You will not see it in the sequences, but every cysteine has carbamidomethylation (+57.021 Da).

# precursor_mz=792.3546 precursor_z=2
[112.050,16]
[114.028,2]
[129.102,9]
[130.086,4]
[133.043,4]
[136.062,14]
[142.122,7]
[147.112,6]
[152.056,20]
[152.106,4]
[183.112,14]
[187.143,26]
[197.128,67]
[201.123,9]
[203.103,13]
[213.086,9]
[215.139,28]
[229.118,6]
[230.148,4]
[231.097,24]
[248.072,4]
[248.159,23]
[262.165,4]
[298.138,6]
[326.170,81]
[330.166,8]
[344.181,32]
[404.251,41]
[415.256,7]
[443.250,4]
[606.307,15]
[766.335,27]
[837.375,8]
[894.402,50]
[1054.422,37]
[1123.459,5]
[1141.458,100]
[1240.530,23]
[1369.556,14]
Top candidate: LTEVSCGACSDGVTK - secure, 99%
Modifications: only the fixed ones
Formula: C62H106N18O26S2
Calculated monoisotopic mass: 1582.6967 Da
Precursor mass error: -1.3 ppm
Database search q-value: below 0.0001
Protein match: Apple domain-containing protein (PANT1444_LOCUS3130, A0A7S0E404)
Protein positions: 516-530
Measured neutral mass: 1582.695 Da
Residues whose order the peaks leave open: L1-T2, S10-D11, G12-V13
Explained peaks: 129.102 y1-H2O, 130.086 y1-NH3, 133.043 imm(C(cam)), 147.112 y1, 183.112 VT-H2O internal, 187.143 a2, 197.128 b2-H2O, 201.123 VT internal, 203.103 TE-CO internal, 213.086 TE-H2O internal, 215.139 b2, 229.118 EV internal, 230.148 y2-H2O, 231.097 TE internal, 248.072 SC internal, 248.159 y2, 326.170 b3-H2O, 330.166 TEV internal, 344.181 b3, 404.251 y4, 415.256 a4, 443.250 b4, 606.307 y6, 766.335 y7, 837.375 y8, 894.402 y9, 1054.422 y10, 1123.459 y11-H2O, 1141.458 y11, 1240.530 y12, 1369.556 y13

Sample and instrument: Species: Phaeocystis antarctica. The proteins had been digested by trypsin. Mass spectrometer: Q Exactive.